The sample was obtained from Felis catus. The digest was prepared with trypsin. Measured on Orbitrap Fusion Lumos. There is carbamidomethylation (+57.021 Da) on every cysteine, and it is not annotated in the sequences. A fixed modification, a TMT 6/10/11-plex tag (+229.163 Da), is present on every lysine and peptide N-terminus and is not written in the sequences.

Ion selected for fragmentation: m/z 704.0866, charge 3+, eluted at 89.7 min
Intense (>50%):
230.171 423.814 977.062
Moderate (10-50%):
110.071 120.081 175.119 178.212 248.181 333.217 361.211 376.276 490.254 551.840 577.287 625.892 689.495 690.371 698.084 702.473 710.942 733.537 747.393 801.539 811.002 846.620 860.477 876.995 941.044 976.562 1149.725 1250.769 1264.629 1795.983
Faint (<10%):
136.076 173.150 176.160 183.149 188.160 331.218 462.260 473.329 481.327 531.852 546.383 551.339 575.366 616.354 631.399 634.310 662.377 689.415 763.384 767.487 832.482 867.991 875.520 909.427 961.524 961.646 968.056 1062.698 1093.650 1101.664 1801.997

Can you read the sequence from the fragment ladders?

The precursor at m/z 704.0866, charge 3+, has a neutral mass of 2109.238 Da.

Stepping through the y ions from the C-terminus, beginning from water plus a proton (19.018):
y1 376.276: +357.258 = K(+229.16)
y2 733.537: +357.261 = K(+229.16)
y3 846.620: +113.083 = L/I
y4 961.646: +115.026 = D
y5 1062.698: +101.052 = T
y6 1149.725: +87.027 = S
y7 1250.769: +101.044 = T
Gap from the last y ion to MH+: 859.48 = residues left unassigned

b ions read from the N-terminal end; the starting point is a proton (1.007):
b1 361.211: +360.204 = M with the terminal +229.16
b2 490.254: +129.043 = E
b3 577.287: +87.033 = S
b4 690.371: +113.084 = L/I
b5 747.393: +57.022 = G
b6 860.477: +113.084 = L/I
b7 961.524: +101.047 = T
b(n) 1264.629: +303.105 = residues left unassigned
Subtract the last b ion from the whole peptide (MH+, less water): 827.61 = residues left unassigned

MESLGITSTDIKK, calculated mass 2109.232 Da, is the peptide that was matched. Caveat: nothing in these steps tells L from I.

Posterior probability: 0.99
Ion assignments:
m/z 376.276: y1
m/z 733.537: y2
m/z 846.620: y3
m/z 423.814: y3 2+
m/z 961.646: y4
m/z 481.327: y4 2+
m/z 1062.698: y5
m/z 531.852: y5 2+
m/z 1149.725: y6
m/z 575.366: y6 2+
m/z 1250.769: y7
m/z 625.892: y7 2+
m/z 710.942: y9 2+
m/z 767.487: y10 2+
m/z 811.002: y11 2+
m/z 875.520: y12 2+
m/z 361.211: b1
m/z 490.254: b2
m/z 577.287: b3
m/z 690.371: b4
m/z 747.393: b5
m/z 860.477: b6
m/z 961.524: b7
m/z 1264.629: b10
m/z 867.991: b12 2+
m/z 333.217: a1
m/z 462.260: a2
m/z 662.377: a4
m/z 832.482: a6
m/z 698.084: precursor-H2O 3+
m/z 230.171: tag ion